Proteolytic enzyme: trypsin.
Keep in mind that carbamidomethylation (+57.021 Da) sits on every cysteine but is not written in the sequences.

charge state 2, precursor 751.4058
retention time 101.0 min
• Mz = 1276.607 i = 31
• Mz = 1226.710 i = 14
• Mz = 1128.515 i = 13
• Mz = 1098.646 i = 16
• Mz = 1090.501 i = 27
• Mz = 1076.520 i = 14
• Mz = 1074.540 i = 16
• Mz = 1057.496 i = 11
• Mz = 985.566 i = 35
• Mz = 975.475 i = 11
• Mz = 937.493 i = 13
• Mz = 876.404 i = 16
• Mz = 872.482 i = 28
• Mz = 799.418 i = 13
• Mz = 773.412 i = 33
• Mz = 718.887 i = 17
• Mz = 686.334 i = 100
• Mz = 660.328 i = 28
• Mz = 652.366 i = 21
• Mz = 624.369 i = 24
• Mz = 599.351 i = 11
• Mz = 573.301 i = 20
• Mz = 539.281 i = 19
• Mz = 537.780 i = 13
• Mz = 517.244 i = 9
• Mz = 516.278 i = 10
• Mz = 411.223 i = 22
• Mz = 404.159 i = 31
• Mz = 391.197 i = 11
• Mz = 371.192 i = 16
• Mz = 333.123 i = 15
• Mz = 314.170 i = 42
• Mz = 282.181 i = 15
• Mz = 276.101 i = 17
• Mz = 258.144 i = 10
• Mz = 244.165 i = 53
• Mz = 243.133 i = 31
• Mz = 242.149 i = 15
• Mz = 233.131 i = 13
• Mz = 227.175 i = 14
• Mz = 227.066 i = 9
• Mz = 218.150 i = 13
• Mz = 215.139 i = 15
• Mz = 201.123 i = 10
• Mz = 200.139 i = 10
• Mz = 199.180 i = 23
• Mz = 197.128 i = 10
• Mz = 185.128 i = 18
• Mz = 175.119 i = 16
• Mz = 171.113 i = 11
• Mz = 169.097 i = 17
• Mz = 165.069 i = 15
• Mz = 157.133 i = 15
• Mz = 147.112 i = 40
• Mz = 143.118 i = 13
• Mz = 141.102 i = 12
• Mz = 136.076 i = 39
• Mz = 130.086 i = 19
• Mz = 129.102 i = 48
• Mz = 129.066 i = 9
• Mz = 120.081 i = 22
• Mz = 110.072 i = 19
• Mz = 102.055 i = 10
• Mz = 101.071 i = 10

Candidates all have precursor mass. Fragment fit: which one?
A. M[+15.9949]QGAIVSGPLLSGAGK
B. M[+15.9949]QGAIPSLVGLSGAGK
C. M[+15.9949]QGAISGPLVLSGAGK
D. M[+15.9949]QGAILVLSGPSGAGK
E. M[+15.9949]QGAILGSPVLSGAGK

Choice D (M[+15.9949]QGAILVLSGPSGAGK). Match counts for b and y ions: 8 for A, 8 for B, 8 for C, 13 for D and 9 for E.

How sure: 0.95
Peak annotations: 101.071 immonium Q, 129.102 y1-H2O, 130.086 y1-NH3, 147.112 y1, 242.149 GAI internal, 258.144 y3-NH3, 276.101 b2, 333.123 b3, 404.159 b4, 516.278 y6, 517.244 b5, 573.301 y7, 660.328 y8, 773.412 y9, 872.482 y10, 985.566 y11, 1098.646 y12, 1226.710 y14